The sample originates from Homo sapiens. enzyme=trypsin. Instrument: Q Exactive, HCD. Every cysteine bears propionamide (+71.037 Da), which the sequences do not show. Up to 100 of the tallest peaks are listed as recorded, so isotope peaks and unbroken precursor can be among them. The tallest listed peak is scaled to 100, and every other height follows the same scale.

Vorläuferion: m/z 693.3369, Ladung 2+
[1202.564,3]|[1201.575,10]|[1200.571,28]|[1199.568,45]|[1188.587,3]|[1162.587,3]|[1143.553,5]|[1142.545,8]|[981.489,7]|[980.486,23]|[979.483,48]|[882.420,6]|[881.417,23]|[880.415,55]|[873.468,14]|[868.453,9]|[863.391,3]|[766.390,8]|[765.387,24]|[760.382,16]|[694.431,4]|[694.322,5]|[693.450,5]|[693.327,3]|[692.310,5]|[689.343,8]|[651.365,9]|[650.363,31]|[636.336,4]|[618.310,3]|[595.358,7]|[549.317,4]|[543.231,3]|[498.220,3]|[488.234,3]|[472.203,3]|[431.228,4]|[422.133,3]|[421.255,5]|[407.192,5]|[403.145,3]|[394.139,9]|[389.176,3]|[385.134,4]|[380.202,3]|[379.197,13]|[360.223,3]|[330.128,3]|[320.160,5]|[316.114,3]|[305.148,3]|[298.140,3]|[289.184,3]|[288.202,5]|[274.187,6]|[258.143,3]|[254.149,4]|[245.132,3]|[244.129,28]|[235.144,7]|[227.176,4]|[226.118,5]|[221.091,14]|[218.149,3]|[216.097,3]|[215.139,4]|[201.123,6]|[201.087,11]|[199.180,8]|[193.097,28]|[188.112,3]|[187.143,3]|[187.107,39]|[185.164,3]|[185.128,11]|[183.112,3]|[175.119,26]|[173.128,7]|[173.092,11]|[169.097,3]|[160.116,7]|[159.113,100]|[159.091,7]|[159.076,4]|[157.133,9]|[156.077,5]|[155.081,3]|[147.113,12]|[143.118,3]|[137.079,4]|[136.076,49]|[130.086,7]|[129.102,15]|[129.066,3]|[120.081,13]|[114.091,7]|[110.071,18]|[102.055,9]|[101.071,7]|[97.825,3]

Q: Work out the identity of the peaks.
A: 175.119: y1 | 274.187: y2 | 421.255: y3 | 549.317: y4 | 650.363: y5 | 765.387: y6 | 880.415: y7 | 979.483: y8 | 1142.545: y9 | 1199.568: y10 | 187.107: b2 | 244.129: b3 | 407.192: b4 | 863.391: y7-NH3 | 169.097: b2-H2O | 226.118: b3-H2O | 159.113: a2 | 379.197: a4 | 193.097: int(GY-CO) | 221.091: int(GY) | 320.160: int(VGY) | 330.128: int(VDD) | 101.071: imm. Q | 120.081: imm. F | 136.076: imm. Y | 137.079: imm. Y isotope | 160.116: a2 isotope | 188.112: b2 isotope | 245.132: b3 isotope | 380.202: a4 isotope | 651.365: y5 isotope | 766.390: y6 isotope | 881.417: y7 isotope | 882.420: y7 2nd isotope | 980.486: y8 isotope | 981.489: y8 2nd isotope | 1143.553: y9 isotope | 1200.571: y10 isotope | 1201.575: y10 2nd isotope

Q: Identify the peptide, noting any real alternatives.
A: SVGYVDDTQFVR
Assignment confidence: near certain